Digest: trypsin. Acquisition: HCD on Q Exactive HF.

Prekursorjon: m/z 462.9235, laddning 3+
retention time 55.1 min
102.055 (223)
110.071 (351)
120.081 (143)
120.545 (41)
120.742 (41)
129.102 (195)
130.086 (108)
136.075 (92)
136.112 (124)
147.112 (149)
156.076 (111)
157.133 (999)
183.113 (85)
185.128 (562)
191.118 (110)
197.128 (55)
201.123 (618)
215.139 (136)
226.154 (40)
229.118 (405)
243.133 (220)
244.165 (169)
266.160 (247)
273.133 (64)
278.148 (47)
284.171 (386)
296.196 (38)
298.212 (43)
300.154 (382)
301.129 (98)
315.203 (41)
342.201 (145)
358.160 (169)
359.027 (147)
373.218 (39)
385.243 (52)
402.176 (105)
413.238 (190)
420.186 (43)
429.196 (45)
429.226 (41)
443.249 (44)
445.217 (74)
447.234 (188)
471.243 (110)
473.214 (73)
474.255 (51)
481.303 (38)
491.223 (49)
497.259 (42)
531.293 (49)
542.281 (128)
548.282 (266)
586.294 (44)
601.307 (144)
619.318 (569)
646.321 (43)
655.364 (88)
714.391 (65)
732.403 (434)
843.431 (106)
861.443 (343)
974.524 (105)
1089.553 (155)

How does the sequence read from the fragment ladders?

Precursor neutral mass is 1385.749 Da (m/z 462.9235, charge state 3+).

y ladder, read from the C-terminal end, beginning with water plus a proton (19.018):
y1 147.112: +128.094 = K
y2 284.171: +137.059 = H
y3 447.234: +163.063 = Y
y4 548.282: +101.048 = T
y5 619.318: +71.036 = A
y6 732.403: +113.085 = L/I
y7 861.443: +129.040 = E
y8 974.524: +113.081 = L/I
y9 1089.553: +115.029 = D
Interval from the last y ion to the full peptide (MH+): 297.20 = an unread stretch

From the N-terminus, the b series, with one proton (1.007) as its origin:
b2 185.128: +184.121 = a mass that would fit A + L/I
b3 298.212: +113.084 = L/I
b4 413.238: +115.026 = D
b6 655.364: +242.126 = a mass that would fit E + L/I, or K + N

The steps fix [gap 184.121]LDLELATYHK, where a mass stands for residues that they leave open. L is written for L/I.

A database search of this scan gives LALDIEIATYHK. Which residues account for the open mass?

184.121: LA, 184.121 by calculation
The peptide's calculated mass is 1385.755 Da.

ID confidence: 99%
Matched peaks: 102.055 imm. E | 110.071 imm. H | 129.102 y1-H2O | 130.086 y1-NH3 | 136.075 imm. Y | 147.112 y1 | 157.133 a2 | 185.128 b2 | 201.123 LD-CO internal | 215.139 IE-CO internal | 229.118 LD internal | 243.133 IE internal | 266.160 y2-H2O | 273.133 YH-CO internal | 284.171 y2 | 298.212 b3 | 300.154 ALD internal | 301.129 YH internal | 342.201 LDI internal | 358.160 DIE internal | 385.243 a4 | 402.176 TYH internal | 413.238 b4 | 429.226 y3-H2O | 447.234 y3 | 471.243 LDIE internal | 473.214 ATYH internal | 548.282 y4 | 601.307 y5-H2O | 619.318 y5 | 655.364 b6 | 714.391 y6-H2O | 732.403 y6 | 843.431 y7-H2O | 861.443 y7 | 974.524 y8 | 1089.553 y9